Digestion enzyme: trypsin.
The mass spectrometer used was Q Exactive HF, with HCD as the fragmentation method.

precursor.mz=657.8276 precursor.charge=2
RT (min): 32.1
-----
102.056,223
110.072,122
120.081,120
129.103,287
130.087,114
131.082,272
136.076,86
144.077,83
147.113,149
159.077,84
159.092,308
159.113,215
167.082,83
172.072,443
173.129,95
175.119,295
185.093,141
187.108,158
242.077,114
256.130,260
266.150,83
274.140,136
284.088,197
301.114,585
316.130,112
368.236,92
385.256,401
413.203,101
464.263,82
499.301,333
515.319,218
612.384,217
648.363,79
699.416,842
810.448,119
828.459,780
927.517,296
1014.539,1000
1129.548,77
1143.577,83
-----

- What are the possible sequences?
  NGEWESLNPLR
Match probability: 0.99

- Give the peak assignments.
  1014.539 -> y(8); 699.416 -> y(6); 828.459 -> y(7); 301.114 -> b(3); 172.072 -> b(2); 385.256 -> y(3); 499.301 -> y(4); 159.092 -> imm(W); 175.119 -> y(1); 102.056 -> imm(E); 612.384 -> y(5); 284.088 -> b(3)-NH3; 810.448 -> y(7)-H2O; 316.130 -> int EW; 144.077 -> a(2); 1143.577 -> y(9)

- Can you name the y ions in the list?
  y1, y3, y4, y5, y6, y7, y8 and y9.

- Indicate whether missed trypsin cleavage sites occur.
  It has none.

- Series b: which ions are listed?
  b2 and b3.

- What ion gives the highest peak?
  m/z 1014.539 is identified as y(8), representing the last 8 residues (WESLNPLR), charge 1+.